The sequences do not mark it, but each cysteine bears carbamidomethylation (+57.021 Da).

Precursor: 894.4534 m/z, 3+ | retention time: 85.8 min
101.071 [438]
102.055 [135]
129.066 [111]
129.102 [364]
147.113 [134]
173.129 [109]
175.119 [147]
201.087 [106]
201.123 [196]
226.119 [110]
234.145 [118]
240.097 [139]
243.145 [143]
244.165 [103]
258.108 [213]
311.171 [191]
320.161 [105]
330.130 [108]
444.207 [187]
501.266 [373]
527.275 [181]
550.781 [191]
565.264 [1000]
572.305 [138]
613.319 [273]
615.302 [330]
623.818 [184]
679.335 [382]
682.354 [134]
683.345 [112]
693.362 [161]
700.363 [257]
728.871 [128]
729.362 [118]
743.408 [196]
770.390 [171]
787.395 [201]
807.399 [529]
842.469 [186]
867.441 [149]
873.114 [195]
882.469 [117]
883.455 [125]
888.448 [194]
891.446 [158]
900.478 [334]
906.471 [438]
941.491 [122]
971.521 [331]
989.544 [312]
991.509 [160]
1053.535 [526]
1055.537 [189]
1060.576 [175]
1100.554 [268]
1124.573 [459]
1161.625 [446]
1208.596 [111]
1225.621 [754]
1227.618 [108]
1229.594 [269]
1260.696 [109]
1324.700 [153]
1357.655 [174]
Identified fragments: 147.113 (y1) | 234.145 (y2) | 565.264 (y5) | 693.362 (y6) | 807.399 (y7) | 906.471 (y8) | 1053.535 (y9) | 527.275 (y9^2) | 1124.573 (y10) | 1225.621 (y11) | 613.319 (y11^2) | 1324.700 (y12) | 891.446 (y16^2) | 991.509 (y18^2) | 1055.537 (y19^2) | 201.123 (b2) | 444.207 (b4) | 572.305 (b5) | 700.363 (b6) | 787.395 (b7) | 900.478 (b8) | 971.521 (b9) | 1100.554 (b10) | 550.781 (b10^2) | 1229.594 (b11) | 615.302 (b11^2) | 1357.655 (b12) | 679.335 (b12^2) | 728.871 (b13^2) | 888.448 (b16^2) | 129.102 (y1-H2O) | 501.266 (y5-CH4SO) | 743.408 (y7-CH4SO) | 842.469 (y8-CH4SO) | 989.544 (y9-CH4SO) | 1060.576 (y10-CH4SO) | 1161.625 (y11-CH4SO) | 1208.596 (y11-NH3) | 1260.696 (y12-CH4SO) | 311.171 (b3-H2O) | 682.354 (b6-H2O) | 683.345 (b6-NH3) | 882.469 (b8-H2O) | 883.455 (b8-NH3) | 770.390 (b14-H2O^2) | 173.129 (a2) | 873.114 (precursor-CH4SO^3) | 201.087 (int. AE) | 240.097 (int. EQ-H2O) | 243.145 (int. NK) | 258.108 (int. EQ) | 320.161 (int. TAF) | 330.130 (int. AEE) | 101.071 (imm Q) | 102.055 (imm E)
Plausible peptides:
1. LSQDKQSLAEEQVTAFVNKPSM[Oxidation]SK, secure
Mods: oxidation on M22; Chemical formula: C114H189N31O41S; Calculated mass: 2680.3378 Da; Share of listed intensity explained: 92%; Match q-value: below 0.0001; From protein: Junctophilin-1 (Jph1, Q9ET80); Residues the ladder does not order: L1-S2, Q3-D4, P20-M22

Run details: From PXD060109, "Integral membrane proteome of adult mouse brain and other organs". The sample was taken from Mus musculus. Sample details: genotype: wild type; material: skeletal muscle; extract: integral membrane fraction (carbonate-extracted); time: adult. Digestion enzyme: trypsin.